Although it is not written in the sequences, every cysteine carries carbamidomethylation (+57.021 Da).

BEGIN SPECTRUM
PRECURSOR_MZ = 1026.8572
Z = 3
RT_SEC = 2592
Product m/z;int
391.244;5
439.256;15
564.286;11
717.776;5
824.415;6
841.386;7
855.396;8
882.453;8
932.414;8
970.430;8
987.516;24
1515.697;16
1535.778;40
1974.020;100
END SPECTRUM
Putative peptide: YAAISQDSGLVPIVEPEILLDGE[+14.0157]HDIDR [doubtful, 15%]; alternatively YAAISQDSGLVPIVEPEILLD[+14.0157]GEHDIDR [doubtful, 5%]; alternatively YAAISQDSGLVPIVEPEILLDGEHD[+14.0157]IDR [doubtful, 5%]; alternatively YAAISQDSGLVPIVEPEILLDGEHDID[+14.0157]R [doubtful, 5%]
Precursor neutral mass: 3077.550 Da
Peaks accounted for for the leading candidate: 439.256 [int(PIVE)]; 855.396 [y(7)]; 882.453 [y(15)²⁺]; 970.430 [y(8)]; 987.516 [y(17)²⁺]; 1535.778 [y(13)]; 1974.020 [y(17)]

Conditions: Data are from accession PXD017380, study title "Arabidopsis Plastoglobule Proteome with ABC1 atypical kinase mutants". Biological source: Arabidopsis thaliana. Digestion was done with trypsin. The mass spectrometer was Q Exactive.